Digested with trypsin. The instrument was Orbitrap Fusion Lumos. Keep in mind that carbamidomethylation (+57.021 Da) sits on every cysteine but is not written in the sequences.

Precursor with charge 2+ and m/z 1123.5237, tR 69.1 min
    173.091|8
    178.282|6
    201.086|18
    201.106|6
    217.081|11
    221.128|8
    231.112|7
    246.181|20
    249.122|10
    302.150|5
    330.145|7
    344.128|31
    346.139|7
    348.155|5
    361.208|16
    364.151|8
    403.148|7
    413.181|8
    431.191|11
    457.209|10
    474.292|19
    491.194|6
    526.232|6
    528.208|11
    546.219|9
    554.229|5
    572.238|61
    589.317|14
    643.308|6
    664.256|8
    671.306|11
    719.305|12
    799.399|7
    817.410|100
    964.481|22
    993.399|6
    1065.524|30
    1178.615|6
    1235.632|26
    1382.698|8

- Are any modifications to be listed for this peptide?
  Modifications to report: none.

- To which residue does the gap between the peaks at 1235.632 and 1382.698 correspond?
  The gap amounts to 147.066; the matching residue is phenylalanine (F) at residue mass 147.068.

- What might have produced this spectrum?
  EAFTDADNFGITFPMDLDVK (0.99)

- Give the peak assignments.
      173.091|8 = a2
    178.282|6 = n/a
    201.086|18 = b2
    201.106|6 = n/a
    217.081|11 = internal TD
    221.128|8 = internal FT-CO
    231.112|7 = internal FT-H2O
    246.181|20 = y2
    249.122|10 = internal FT
    302.150|5 = n/a
    330.145|7 = b3-H2O
    344.128|31 = internal PMD
    346.139|7 = internal FTD-H2O
    348.155|5 = b3
    361.208|16 = y3
    364.151|8 = internal FTD
    403.148|7 = internal TDAD
    413.181|8 = n/a
    431.191|11 = b4-H2O
    457.209|10 = internal PMDL
    474.292|19 = y4
    491.194|6 = internal FPMD
    526.232|6 = n/a
    528.208|11 = n/a
    546.219|9 = b5-H2O
    554.229|5 = n/a
    572.238|61 = internal PMDLD
    589.317|14 = y5
    643.308|6 = n/a
    664.256|8 = n/a
    671.306|11 = internal PMDLDV
    719.305|12 = n/a
    799.399|7 = y7-H2O
    817.410|100 = y7
    964.481|22 = y8
    993.399|6 = b9-H2O
    1065.524|30 = y9
    1178.615|6 = y10
    1235.632|26 = y11
    1382.698|8 = y12

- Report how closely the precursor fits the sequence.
  A theoretical m/z of 1123.5197 puts the error at +3.5 ppm.

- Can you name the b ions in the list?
  b2 and b3.